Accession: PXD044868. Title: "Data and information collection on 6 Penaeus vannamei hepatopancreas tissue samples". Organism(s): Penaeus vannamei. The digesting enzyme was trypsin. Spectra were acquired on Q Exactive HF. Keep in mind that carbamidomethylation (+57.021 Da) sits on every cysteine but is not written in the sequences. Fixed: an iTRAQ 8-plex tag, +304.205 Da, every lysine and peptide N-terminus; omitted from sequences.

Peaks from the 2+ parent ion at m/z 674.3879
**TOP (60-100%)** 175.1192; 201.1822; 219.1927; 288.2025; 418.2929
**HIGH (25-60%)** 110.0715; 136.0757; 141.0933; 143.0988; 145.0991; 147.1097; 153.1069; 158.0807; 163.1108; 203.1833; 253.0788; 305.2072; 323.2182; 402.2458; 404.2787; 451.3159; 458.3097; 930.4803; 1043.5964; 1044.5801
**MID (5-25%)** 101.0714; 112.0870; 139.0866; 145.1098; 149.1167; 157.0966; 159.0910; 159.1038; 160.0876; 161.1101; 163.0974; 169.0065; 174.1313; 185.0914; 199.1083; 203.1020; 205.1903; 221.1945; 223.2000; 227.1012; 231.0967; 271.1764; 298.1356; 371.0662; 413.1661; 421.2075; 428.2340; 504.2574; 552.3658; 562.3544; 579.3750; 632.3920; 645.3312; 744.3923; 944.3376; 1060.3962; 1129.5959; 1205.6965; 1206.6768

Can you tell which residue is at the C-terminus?
That is arginine (R).

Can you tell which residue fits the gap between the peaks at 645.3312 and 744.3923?
The residue matching the gap of 99.0611 is valine (V), residue mass 99.0684.

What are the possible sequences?
LWVQDNIR (almost certain)

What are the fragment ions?
* 288.2025 = y2
* 175.1192 = y1
* 418.2929 = b1
* 930.4803 = y7
* 402.2458 = y3
* 159.0910 = imm. W
* 271.1764 = y2-NH3
* 744.3923 = y6
* 101.0714 = imm. Q
* 112.0870 = imm. R-NH3
* 645.3312 = y5